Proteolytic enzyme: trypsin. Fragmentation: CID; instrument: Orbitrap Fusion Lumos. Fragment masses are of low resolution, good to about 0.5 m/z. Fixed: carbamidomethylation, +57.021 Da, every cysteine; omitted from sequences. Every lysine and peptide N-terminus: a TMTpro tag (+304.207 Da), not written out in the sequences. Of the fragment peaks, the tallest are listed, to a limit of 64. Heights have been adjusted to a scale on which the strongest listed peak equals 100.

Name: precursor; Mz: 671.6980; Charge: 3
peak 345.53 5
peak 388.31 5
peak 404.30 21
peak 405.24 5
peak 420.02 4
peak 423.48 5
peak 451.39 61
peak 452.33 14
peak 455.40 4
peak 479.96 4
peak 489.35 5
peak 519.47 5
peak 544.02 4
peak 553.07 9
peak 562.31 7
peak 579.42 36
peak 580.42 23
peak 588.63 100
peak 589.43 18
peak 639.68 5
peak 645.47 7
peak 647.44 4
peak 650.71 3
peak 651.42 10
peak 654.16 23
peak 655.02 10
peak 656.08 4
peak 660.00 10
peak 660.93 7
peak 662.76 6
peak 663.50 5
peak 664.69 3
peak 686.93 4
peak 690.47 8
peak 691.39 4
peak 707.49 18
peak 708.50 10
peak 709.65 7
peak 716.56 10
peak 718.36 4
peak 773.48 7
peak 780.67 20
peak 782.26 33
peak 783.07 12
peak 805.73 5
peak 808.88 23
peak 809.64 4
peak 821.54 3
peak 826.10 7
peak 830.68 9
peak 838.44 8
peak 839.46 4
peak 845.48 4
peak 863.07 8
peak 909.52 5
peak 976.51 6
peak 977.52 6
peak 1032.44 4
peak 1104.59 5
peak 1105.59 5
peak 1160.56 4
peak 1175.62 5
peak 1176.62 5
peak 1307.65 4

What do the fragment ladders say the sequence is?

The precursor has m/z 671.6980 and charge 3+, which gives a neutral mass of 2012.072 Da.

We read the y series from the C-terminus, starting from water plus a proton (19.018):
y1 451.39: +432.37 = K(+304.21)
y2 579.42: +128.03 = Q
y3 707.49: +128.07 = Q
y4 838.44: +130.95 = M
y5 909.52: +71.08 = A
Delta mass, final y ion to intact peptide (MH+): 1103.56 = a gap (residues unknown)

From the N-terminus, the b series, with one proton (1.007) as its origin:
b1 404.30: +403.29 = V with the terminal +304.21
b(n) 845.48: +441.18 = a gap (residues unknown)
b(n) 976.51: +131.03 = M
b(n) 1104.59: +128.08 = Q
b(n) 1175.62: +71.03 = A

That gives V(441.18 Da)MQAMQQK; these steps do not settle the rest.

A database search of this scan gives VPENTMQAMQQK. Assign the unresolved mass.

441.18 Da is PENT, whose residues add up to 441.186.
The peptide's calculated mass is 2012.068 Da.

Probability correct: 99%
Fragment ions: b8++ = 588.63 | y1 = 451.39 | y2 = 579.42 | b11++ = 782.26 | b9++ = 654.16 | b1 = 404.30 | y3 = 707.49 | y1 iso1 = 452.33 | y3 iso1 = 708.50 | b7++ = 553.07 | y3-NH3 = 690.47 | y4 = 838.44 | b6 = 976.51 | b7 = 1104.59 | b8 = 1175.62 | b1 iso1 = 405.24 | y6++ = 519.47 | y5 = 909.52 | b5 = 845.48 | y4 iso1 = 839.46 | y3-NH3 iso1 = 691.39 | y5++ = 455.40 | y4-NH3 = 821.54